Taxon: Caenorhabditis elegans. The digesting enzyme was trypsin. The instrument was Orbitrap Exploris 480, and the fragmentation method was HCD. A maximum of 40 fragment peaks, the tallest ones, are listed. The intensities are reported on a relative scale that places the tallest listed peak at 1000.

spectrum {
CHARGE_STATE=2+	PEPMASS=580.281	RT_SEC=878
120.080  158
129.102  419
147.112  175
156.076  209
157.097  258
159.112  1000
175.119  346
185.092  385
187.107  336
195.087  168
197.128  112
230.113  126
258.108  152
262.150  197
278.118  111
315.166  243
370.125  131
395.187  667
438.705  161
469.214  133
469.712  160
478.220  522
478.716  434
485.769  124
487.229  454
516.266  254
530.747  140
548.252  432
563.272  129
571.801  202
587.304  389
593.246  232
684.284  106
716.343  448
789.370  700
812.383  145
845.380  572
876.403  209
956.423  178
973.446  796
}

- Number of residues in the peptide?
  Residues: 11.

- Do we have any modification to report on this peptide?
  No reportable modification.

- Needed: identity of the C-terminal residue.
  That is arginine (R).

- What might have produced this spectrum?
  VSPSPVSEDSR (99%)

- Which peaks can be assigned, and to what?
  [(157.097, "internal SP-28"), (159.112, "a2"), (175.119, "y1"), (185.092, "internal SP"), (187.107, "b2"), (197.128, "internal PV"), (262.150, "y2"), (395.187, "y7^2"), (438.705, "y8^2"), (478.220, "y9-18^2"), (478.716, "y9-17^2"), (487.229, "y9^2"), (530.747, "y10^2"), (593.246, "y5"), (789.370, "y7"), (876.403, "y8"), (956.423, "y9-17"), (973.446, "y9")]

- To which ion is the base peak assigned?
  The peak at m/z 159.112 is a2: the first 2 residues (VS), charge 1+, minus CO.

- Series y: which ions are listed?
  y1, y2, y5, y7, y8, y9 and y10.